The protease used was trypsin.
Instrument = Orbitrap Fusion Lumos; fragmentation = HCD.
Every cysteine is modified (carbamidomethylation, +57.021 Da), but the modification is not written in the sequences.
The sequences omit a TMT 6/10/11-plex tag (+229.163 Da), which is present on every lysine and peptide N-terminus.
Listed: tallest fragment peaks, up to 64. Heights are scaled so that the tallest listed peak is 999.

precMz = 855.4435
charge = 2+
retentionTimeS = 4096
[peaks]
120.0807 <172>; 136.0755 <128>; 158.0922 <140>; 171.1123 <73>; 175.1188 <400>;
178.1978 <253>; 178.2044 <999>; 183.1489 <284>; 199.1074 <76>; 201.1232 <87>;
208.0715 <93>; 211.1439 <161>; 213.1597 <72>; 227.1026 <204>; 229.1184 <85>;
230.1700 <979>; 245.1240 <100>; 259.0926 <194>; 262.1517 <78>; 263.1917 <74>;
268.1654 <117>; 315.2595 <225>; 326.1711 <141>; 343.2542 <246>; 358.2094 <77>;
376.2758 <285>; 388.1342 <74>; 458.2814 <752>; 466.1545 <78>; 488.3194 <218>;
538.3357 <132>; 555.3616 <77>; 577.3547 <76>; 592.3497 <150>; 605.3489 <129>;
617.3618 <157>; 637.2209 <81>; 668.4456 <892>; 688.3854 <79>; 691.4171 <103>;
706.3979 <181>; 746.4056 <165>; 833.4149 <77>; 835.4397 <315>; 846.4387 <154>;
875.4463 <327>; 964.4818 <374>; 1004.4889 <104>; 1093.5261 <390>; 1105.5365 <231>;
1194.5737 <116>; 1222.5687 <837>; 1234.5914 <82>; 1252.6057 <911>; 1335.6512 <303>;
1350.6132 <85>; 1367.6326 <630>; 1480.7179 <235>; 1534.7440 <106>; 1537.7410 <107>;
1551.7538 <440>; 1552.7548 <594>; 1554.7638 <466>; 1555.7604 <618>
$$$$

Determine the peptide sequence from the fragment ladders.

The precursor m/z of 855.4435 at charge 2+ translates to a neutral mass of 1708.872 Da.

y ladder (C-terminus first), start = water + proton (19.018):
y1 175.1188: +156.1010 = R
y2 262.1517: +87.0329 = S
y4 488.3194: +226.1677 = possibly L/I + L/I
y5 617.3618: +129.0424 = E
y6 746.4056: +129.0438 = E
y7 875.4463: +129.0407 = E
y8 1004.4889: +129.0426 = E
y9 1105.5365: +101.0476 = T
y10 1252.6057: +147.0692 = F
y11 1367.6326: +115.0269 = D
Taking the last y ion from MH+ leaves 342.25 = L/I with the terminal +229.16

b series | from N-terminus | start H+ (1.007):
b1 343.2542: +342.2469 = L/I with the terminal +229.16
b2 458.2814: +115.0272 = D
b3 605.3489: +147.0675 = F
b4 706.3979: +101.0490 = T
b5 835.4397: +129.0418 = E
b6 964.4818: +129.0421 = E
b7 1093.5261: +129.0443 = E
b8 1222.5687: +129.0426 = E
b9 1335.6512: +113.0825 = L/I
End of the b ladder to MH+ - H2O: 356.22 = an unread stretch

The complement of y 262.1517 lies 113.08 from b 1335.6512: L/I

The peptide matched here is LDFTEEEELLSR; its mass is calculated as 1708.872 Da. Note that the steps do not separate L from I.

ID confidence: secure
Marked peaks: 175.1188 [y1] | 262.1517 [y2] | 488.3194 [y4] | 617.3618 [y5] | 746.4056 [y6] | 875.4463 [y7] | 1004.4889 [y8] | 1105.5365 [y9] | 1252.6057 [y10] | 1367.6326 [y11] | 343.2542 [b1] | 458.2814 [b2] | 605.3489 [b3] | 706.3979 [b4] | 835.4397 [b5] | 964.4818 [b6] | 1093.5261 [b7] | 1222.5687 [b8] | 1335.6512 [b9] | 158.0922 [y1-NH3] | 245.1240 [y2-NH3] | 358.2094 [y3-NH3] | 1234.5914 [y10-H2O] | 1350.6132 [y11-NH3] | 688.3854 [b4-H2O] | 315.2595 [a1] | 577.3547 [a3] | 1194.5737 [a8] | 846.4387 [precursor-H2O++] | 201.1232 [int. LS] | 259.0926 [int. EE] | 388.1342 [int. EEE] | 120.0807 [immonium F] | 230.1700 [tag ion]